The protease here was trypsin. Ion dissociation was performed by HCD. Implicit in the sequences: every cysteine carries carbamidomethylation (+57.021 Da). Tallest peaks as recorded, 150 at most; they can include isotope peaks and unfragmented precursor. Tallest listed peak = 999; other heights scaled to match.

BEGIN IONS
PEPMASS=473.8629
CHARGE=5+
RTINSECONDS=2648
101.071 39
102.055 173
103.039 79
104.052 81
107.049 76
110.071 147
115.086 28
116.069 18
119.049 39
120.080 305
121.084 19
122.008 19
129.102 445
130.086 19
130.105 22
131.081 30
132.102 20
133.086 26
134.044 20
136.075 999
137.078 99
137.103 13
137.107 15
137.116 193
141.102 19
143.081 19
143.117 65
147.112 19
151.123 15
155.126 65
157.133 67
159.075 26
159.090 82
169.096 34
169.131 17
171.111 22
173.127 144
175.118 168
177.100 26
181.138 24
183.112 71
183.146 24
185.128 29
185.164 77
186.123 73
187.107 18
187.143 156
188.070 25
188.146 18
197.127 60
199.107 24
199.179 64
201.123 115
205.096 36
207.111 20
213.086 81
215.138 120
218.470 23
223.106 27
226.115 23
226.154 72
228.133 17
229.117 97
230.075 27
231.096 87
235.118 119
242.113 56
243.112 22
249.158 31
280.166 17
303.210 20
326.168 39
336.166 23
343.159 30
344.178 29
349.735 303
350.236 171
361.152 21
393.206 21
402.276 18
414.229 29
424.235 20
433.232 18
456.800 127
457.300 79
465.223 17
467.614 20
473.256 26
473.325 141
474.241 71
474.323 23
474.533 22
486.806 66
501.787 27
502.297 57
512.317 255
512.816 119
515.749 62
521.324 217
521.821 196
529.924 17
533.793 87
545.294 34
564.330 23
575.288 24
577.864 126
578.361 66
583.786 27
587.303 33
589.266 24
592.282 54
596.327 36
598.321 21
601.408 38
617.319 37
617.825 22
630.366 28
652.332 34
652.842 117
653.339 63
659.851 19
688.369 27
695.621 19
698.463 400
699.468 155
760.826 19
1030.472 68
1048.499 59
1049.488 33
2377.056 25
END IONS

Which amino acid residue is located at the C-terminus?
Arginine (R).

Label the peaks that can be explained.
y1 (175.118), y2 (303.210), y3 (402.276), y5 (601.408), y6 (698.463), y6 2+ (349.735), y8 2+ (456.800), y9 2+ (521.324), y10 2+ (577.864), b2 (229.117), b3 (343.159), b10 (1048.499), y9-H2O 2+ (512.317), b10-H2O 2+ (515.749), a2 (201.123), AV-CO internal (143.117), VP-CO internal (169.131), AV internal (171.111), TL-CO internal (187.143), VP internal (197.127), TP internal (199.107), ET-H2O internal (213.086), TL internal (215.138), PK internal (226.154), DN internal (230.075), ET internal (231.096), PH internal (235.118), IET-H2O internal (326.168), PHT internal (336.166), IET internal (344.178), imm(E) (102.055), imm(H) (110.071), imm(Y) (136.075), imm(Y) M+1 (137.078), TL-CO internal M+1 (188.146), y6 2+ M+1 (350.236), y8 2+ M+1 (457.300), y9-H2O 2+ M+1 (512.816), y9 2+ M+1 (521.821), y10 2+ M+1 (578.361), y6 M+1 (699.468)

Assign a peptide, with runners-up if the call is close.
LDNVPHTPSSYIETLPKAVKR 99%

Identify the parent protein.
Nucleosome assembly protein 1-like 4 (NAP1L4, Q99733), residues 45 to 65.

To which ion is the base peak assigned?
At m/z 136.075 the ion is imm(Y), which denotes the immonium ion of tyrosine.

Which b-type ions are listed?
b2, b3 and b10.

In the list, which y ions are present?
y1, y2, y3, y5, y6, y8, y9 and y10.